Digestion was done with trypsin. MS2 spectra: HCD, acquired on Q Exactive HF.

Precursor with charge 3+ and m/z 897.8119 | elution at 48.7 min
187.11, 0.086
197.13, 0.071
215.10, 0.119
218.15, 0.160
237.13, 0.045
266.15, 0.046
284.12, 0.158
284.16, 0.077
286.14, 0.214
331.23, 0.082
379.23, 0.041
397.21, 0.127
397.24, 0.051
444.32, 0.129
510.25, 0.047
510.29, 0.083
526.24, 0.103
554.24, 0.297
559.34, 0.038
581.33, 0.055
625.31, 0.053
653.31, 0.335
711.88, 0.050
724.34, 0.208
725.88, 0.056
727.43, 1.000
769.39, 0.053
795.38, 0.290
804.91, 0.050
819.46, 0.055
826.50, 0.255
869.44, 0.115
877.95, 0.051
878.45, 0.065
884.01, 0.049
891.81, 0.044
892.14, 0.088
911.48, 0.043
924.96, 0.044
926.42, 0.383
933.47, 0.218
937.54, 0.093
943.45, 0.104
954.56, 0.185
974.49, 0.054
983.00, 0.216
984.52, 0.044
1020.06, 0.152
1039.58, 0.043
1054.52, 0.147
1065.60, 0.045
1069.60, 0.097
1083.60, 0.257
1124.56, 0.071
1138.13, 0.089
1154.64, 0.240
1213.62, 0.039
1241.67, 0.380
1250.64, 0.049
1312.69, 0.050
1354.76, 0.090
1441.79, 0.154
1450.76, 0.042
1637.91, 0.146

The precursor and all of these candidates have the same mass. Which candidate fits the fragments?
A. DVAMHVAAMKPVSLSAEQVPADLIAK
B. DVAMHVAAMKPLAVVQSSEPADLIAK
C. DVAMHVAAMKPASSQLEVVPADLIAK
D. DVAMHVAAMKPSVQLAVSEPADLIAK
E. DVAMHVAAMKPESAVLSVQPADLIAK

A: DVAMHVAAMKPVSLSAEQVPADLIAK. The b and y ion matches total 34 for A, 20 for B, 22 for C, 21 for D and 22 for E.

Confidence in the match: 99%
Annotation: 187.11 is a2+; 197.13 is int PV; 215.10 is b2+; 218.15 is y2+; 237.13 is int HV; 266.15 is int PVS-H2O; 284.12 is int PAD; 284.16 is int PVS; 286.14 is b3+; 331.23 is y3+; 397.21 is int PADL; 397.24 is int PVSL; 444.32 is y4+; 510.29 is int PADLI; 526.24 is a5+; 554.24 is b5+; 559.34 is y5+; 581.33 is int PADLIA; 625.31 is a6+; 653.31 is b6+; 724.34 is b7+; 725.88 is b14++; 727.43 is y7+; 769.39 is b15++; 795.38 is b8+; 804.91 is b16++; 819.46 is y16++; 826.50 is y8+; 869.44 is b17++; 891.81 is precursor-H2O+++; 892.14 is precursor-NH3+++; 924.96 is b18-NH3++; 926.42 is b9+; 933.47 is b18++; 937.54 is y9-NH3+; 954.56 is y9+; 974.49 is b19-NH3++; 983.00 is b19++; 1020.06 is y20++; 1054.52 is b10+; 1065.60 is y10-H2O+; 1069.60 is y21++; 1083.60 is y10+; 1124.56 is b22++; 1138.13 is y22++; 1154.64 is y11+; 1241.67 is y12+; 1250.64 is b12+; 1354.76 is y13+; 1441.79 is y14+; 1450.76 is b14+; 1637.91 is y16+